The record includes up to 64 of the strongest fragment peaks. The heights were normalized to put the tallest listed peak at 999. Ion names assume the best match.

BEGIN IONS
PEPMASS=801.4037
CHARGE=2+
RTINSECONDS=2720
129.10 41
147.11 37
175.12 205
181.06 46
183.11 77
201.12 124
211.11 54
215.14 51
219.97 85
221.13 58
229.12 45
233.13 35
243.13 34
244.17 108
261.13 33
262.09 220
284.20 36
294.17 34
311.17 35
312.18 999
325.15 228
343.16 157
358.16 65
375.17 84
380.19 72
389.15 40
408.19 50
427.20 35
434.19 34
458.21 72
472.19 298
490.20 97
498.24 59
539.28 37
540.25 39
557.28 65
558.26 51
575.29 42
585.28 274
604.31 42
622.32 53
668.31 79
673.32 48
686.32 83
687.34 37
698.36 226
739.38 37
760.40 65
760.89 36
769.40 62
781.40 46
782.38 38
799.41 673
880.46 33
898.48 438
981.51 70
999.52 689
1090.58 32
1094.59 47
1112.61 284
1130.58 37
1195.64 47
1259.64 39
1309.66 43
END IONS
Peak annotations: {"y1": 175.12, "a2": 201.12, "b2-H2O": 211.11, "internal LT": 215.14, "b2": 229.12, "internal M(ox)L-CO": 233.13, "internal M(ox)L": 261.13, "internal NM(ox)": 262.09, "y2-H2O": 294.17, "y2": 312.18, "b3-H2O": 325.15, "b3": 343.16, "internal NM(ox)L": 375.17, "y3": 427.20, "b4-H2O": 472.19, "b4": 490.20, "y4": 498.24, "y5": 585.28, "b6-H2O": 686.32, "y6": 698.36, "precursor-CH4SO^2": 769.40, "y7-H2O": 781.40, "y7-NH3": 782.38, "y7": 799.41, "y8-H2O": 880.46, "y8": 898.48, "y9-H2O": 981.51, "y9": 999.52, "y10-H2O": 1094.59, "y10": 1112.61, "y11-CH4SO": 1195.64, "y11": 1259.64}
Candidate peptides:
1. EVNM(ox)LTVTLSADHR 0.99
Formula: C66H112N20O24S; Intensity explained: 78%; Bond coverage: 12 of 13; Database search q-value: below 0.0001; Order taken from the database: E1-V2

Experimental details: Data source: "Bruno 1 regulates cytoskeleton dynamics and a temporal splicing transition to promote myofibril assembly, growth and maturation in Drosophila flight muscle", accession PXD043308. Sample organism: Drosophila melanogaster. Sample details: material: flight muscle. Proteins were cut into peptides with trypsin. Spectra were recorded on Q Exactive HF using HCD fragmentation.